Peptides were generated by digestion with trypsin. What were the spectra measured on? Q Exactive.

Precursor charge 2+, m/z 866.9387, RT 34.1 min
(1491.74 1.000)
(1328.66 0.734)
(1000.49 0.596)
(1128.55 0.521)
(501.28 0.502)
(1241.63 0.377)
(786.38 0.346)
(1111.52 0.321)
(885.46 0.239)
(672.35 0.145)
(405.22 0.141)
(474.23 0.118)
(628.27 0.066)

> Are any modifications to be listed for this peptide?
No, none.

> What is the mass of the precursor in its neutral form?
Using (m/z − 1.00728) × 2, the mass is 1731.863 Da.

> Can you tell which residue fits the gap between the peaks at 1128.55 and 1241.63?
The gap equals 113.08 and corresponds to leucine or isoleucine (L/I), which has a residue mass of 113.08.

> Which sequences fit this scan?
LQYSLQDVNGNPAWK (0.99)

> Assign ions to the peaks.
405.22 → b3
474.23 → b4-18
501.28 → y4
672.35 → y6
786.38 → y7
885.46 → y8
1000.49 → y9
1111.52 → y10-17
1128.55 → y10
1241.63 → y11
1328.66 → y12
1491.74 → y13

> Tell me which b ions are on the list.
b3.